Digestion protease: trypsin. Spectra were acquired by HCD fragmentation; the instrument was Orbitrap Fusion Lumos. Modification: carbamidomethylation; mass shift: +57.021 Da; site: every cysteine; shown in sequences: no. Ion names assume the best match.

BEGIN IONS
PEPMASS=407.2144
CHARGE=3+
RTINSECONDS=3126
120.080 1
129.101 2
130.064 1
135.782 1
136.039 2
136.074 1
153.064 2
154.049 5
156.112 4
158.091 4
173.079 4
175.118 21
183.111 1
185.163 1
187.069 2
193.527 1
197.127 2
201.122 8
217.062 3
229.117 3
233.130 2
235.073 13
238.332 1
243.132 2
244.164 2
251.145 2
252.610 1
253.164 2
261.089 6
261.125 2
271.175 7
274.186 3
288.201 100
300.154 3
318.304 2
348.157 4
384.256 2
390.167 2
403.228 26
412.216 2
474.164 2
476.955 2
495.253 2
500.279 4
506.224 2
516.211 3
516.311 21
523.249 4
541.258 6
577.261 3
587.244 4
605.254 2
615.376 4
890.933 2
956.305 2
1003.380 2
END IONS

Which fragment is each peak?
[(158.091, "y1-NH3"), (175.118, "y1"), (187.069, "int(EG)"), (201.122, "int(LD-CO)"), (217.062, "b2-H2O"), (229.117, "int(LD)"), (233.130, "int(M[Oxidation]L-CO)"), (235.073, "b2"), (243.132, "int(LE)"), (261.125, "int(M[Oxidation]L)"), (271.175, "y2-NH3"), (288.201, "y2"), (300.154, "int(LEG)"), (348.157, "b3"), (390.167, "int(M[Oxidation]LE)"), (403.228, "y3"), (516.211, "b5-H2O"), (516.311, "y4"), (541.258, "b6-CH4SO"), (577.261, "a6"), (587.244, "b6-H2O"), (605.254, "b6"), (615.376, "y5")]

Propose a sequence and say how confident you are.
1. SM[Oxidation]LEGAVLDIR, probability 99%

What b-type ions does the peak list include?
b2, b3 and b6.

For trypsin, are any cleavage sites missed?
None.